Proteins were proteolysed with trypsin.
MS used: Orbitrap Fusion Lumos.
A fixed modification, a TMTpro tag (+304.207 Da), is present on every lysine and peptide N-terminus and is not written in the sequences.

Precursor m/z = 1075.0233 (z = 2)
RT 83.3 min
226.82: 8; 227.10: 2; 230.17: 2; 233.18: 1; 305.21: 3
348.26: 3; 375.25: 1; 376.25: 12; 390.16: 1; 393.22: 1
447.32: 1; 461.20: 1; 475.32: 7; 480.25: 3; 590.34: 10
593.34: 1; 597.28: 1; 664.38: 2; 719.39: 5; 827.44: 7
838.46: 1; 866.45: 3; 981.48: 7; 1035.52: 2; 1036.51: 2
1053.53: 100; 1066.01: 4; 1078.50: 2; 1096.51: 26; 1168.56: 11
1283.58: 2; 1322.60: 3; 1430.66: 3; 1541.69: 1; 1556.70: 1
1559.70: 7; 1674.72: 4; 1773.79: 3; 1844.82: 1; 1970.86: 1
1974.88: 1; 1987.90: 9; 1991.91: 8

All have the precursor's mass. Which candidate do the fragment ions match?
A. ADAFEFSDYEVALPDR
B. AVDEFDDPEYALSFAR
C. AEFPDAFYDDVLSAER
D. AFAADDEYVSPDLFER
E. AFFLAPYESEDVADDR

The answer is AVDEFDDPEYALSFAR, option B. Matched ions (b and y): 2 for A, 21 for B, 2 for C, 2 for D and 2 for E.

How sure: 0.99
Marked peaks:
- int PE, 227.10
- whole tag, 305.21
- a1, 348.26
- b1, 376.25
- int PEY, 390.16
- y3, 393.22
- a2, 447.32
- int PEYA, 461.20
- b2, 475.32
- y4, 480.25
- b3, 590.34
- y5, 593.34
- y6, 664.38
- b4, 719.39
- y7, 827.44
- a5, 838.46
- b5, 866.45
- b6, 981.48
- y9-18, 1035.52
- y9-17, 1036.51
- y9, 1053.53
- prec-18^2+, 1066.01
- b7-18, 1078.50
- b7, 1096.51
- y10, 1168.56
- y11, 1283.58
- b9, 1322.60
- y12, 1430.66
- y13-18, 1541.69
- b11, 1556.70
- y13, 1559.70
- y14, 1674.72
- y15, 1773.79